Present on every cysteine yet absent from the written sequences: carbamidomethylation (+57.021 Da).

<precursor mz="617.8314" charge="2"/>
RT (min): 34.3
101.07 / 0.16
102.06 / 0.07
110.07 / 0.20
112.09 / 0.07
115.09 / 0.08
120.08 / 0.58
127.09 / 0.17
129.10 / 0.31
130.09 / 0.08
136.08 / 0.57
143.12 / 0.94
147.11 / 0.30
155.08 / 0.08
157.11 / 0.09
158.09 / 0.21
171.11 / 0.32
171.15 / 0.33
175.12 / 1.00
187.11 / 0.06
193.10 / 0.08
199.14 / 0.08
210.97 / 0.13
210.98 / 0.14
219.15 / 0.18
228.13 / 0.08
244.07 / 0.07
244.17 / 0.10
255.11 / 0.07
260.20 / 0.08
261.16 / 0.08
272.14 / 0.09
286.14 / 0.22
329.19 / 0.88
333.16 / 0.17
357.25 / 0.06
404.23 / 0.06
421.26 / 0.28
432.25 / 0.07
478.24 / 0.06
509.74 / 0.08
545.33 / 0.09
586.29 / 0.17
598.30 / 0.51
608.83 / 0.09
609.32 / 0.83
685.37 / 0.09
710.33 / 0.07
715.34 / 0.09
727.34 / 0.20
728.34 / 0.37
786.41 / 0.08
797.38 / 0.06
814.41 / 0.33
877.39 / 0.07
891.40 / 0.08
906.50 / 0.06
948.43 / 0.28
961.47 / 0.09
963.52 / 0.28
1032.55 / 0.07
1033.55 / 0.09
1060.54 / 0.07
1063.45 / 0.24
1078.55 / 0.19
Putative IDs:
  RDGTGVVEFVR | 99%
Modified residues: none; Elemental formula: C53H87N17O17; Precursor error: +1.3 ppm; Bond coverage: 8 of 10; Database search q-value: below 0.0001; Protein: Serine/arginine-rich splicing factor 1 (SRSF1, Q07955); Protein positions: 154-164; Protein's organism: Homo sapiens; Neutral mass: 1233.648 Da
Fragment assignments:
175.12	y1
421.26	y3
906.50	y8
963.52	y9
1078.55	y10
272.14	b2
586.29	b6
685.37	b7
814.41	b8
961.47	b9
1060.54	b10
157.11	y1-H2O
158.09	y1-NH3
404.23	y3-NH3
255.11	b2-NH3
797.38	b8-NH3
786.41	a8
1032.55	a10
608.83	parent-H2O++
609.32	parent-NH3++
102.06	imm E
112.09	imm R-NH3
120.08	imm F
1033.55	a10 iso1

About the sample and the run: Sampled organism(s): Homo sapiens. Conditions of this sample: material: brain microvessels; extract: tryptic peptides (FASP). Digestion was done with trypsin. Recorded with HCD fragmentation (instrument: Q Exactive HF).